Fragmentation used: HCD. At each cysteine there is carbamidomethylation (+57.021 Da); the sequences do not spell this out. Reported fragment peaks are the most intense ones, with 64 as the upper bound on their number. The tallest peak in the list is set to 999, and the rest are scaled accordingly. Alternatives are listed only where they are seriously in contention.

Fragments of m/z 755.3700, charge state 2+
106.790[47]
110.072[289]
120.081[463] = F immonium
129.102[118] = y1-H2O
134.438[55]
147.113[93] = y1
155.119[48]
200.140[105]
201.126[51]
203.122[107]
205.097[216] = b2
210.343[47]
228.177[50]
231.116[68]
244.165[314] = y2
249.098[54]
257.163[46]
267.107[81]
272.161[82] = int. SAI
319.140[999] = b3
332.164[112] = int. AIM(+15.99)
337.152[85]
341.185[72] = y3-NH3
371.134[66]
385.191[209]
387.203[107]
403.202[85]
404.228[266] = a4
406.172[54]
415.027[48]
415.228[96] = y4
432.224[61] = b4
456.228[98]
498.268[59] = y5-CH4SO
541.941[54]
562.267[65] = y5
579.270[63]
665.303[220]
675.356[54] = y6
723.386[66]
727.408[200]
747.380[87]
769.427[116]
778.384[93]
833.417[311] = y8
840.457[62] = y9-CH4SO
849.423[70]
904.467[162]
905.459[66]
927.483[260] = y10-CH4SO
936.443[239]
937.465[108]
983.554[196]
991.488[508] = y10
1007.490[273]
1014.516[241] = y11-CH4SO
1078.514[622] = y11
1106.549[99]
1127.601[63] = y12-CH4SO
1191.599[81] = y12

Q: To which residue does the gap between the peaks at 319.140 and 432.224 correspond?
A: The residue matching the gap of 113.084 is leucine or isoleucine (L/I), residue mass 113.084.

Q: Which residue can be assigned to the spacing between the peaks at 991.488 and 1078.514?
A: Peak-to-peak difference 87.026; matches serine (S), residue mass 87.032.

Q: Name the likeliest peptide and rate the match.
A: FGNLSSASAIM(+15.99)GNPK [0.99]

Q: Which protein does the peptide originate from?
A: Hemoglobin subunit gamma-2 (HBG2, P69892), residues 46 to 60 (other genes whose proteins hold it: 1).

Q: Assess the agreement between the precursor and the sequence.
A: -2.6 ppm, based on a calculated m/z of 755.3719.

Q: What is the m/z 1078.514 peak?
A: The peak at m/z 1078.514 belongs to y11, i.e. the last 11 residues (SSASAIMGNPK), charge 1+.